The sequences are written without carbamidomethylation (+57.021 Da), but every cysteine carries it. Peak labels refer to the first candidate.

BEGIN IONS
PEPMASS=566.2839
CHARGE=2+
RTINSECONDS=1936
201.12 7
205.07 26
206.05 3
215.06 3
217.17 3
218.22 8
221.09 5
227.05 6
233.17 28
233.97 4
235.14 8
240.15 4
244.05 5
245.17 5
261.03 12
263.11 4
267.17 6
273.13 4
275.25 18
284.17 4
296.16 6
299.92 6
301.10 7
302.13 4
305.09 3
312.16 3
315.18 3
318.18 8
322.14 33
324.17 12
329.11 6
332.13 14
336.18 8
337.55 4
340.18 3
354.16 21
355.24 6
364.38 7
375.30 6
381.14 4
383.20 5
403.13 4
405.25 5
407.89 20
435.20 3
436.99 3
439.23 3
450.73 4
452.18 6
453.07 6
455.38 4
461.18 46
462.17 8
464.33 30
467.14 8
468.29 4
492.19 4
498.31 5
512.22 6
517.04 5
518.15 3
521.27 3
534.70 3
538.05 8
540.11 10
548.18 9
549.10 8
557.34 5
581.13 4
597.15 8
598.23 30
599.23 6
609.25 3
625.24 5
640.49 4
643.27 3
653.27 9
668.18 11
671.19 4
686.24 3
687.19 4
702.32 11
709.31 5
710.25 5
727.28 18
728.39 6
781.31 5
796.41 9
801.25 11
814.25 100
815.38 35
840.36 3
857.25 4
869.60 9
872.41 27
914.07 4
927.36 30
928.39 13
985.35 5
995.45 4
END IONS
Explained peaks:
814.25,y7
461.18,y4
815.38,y7 13C
464.33,y8²⁺
598.23,y5
927.36,y8
205.07,b2
407.89,y7²⁺
275.25,y3
727.28,y6
928.39,y8 13C
653.27,b6-H2O
336.18,b6²⁺
318.18,b3
462.17,y4 13C
218.22,y2
728.39,y6 13C
599.23,y5 13C
985.35,b9
710.25,y6-NH3
709.31,y6-H2O
671.19,b6
857.25,b7
Likeliest peptide: GFISEHWGAK - 0.99
Modified residues: none
Chemical formula: C53H74N14O14
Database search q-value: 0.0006
Source protein: Peptide methionine sulfoxide reductase MsrA (msrA, P54154)
Protein's organism: Bacillus subtilis
Precursor neutral mass: 1130.553 Da

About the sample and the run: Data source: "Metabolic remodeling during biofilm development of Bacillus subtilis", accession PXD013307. The sample was sourced from Bacillus subtilis subsp. subtilis NCIB 3610 = ATCC 6051 = DSM 10. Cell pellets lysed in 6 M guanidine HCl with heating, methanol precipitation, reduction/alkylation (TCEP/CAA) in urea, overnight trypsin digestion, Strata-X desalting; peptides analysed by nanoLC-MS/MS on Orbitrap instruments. Experimental condition: strain: NCIB 3610; material: pellicle biofilm cells; time: 28 h. Protein digestion was performed with trypsin. Which fragmentation method? HCD. Low-resolution MS/MS; allow 0.5 m/z on fragment masses.